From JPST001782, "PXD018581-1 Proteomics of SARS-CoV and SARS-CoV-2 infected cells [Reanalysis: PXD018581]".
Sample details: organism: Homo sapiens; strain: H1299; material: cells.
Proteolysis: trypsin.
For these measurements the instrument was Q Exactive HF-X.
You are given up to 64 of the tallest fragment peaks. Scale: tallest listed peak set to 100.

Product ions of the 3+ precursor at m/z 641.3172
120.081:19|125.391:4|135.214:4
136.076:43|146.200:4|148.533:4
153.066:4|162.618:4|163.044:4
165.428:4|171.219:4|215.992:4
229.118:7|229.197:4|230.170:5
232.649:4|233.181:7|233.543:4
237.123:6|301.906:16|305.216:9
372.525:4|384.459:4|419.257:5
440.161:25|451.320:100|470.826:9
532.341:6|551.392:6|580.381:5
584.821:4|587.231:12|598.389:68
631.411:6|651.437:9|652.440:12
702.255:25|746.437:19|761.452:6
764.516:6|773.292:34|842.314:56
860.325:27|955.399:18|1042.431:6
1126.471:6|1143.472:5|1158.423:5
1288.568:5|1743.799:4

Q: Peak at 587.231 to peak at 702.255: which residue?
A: Observed difference: 115.024. Matching residue: aspartate (D). Residue mass: 115.027.

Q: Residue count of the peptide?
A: Peptide length = 13 residues.

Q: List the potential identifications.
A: [Acetyl]-MEHFDASLSTYFK[TMTpro] (prob. 99%)

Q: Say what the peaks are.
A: 120.081 is imm F; 136.076 is imm Y; 305.216 is tag ion; 440.161 is b(3); 451.320 is y(1); 580.381 is y(2)-H2O; 587.231 is b(4); 598.389 is y(2); 702.255 is b(5); 761.452 is y(3); 773.292 is b(6); 842.314 is b(7)-H2O; 860.325 is b(7); 955.399 is b(8)-H2O; 1042.431 is b(9)-H2O; 1143.472 is b(10)-H2O

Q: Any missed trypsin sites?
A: No missed cleavages.

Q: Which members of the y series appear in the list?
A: y1, y2 and y3.